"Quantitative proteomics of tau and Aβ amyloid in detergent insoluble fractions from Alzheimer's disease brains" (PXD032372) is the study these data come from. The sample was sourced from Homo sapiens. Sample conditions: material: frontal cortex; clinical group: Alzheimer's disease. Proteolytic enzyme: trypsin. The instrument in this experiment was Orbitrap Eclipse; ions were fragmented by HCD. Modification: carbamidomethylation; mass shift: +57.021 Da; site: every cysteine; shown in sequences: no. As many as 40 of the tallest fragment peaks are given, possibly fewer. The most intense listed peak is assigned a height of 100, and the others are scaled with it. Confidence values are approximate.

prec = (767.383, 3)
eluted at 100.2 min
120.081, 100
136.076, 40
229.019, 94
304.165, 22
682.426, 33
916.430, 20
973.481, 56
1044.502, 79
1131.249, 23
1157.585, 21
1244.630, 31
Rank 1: VGFYVNTFQSIAGLEENFHK (probable, 90%)
Chemical formula: C107H154N26O31; Calculated monoisotopic mass: 2299.1273 Da; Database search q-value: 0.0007; Species: Homo sapiens; Residues whose order the peaks leave open: V1-F3, Y4-Q9, G13-K20
Fragment annotation: Imm-F (120.081) | Imm-Y (136.076) | b3 (304.165) | y8 (973.481) | y9 (1044.502) | y10 (1157.585) | y11 (1244.630)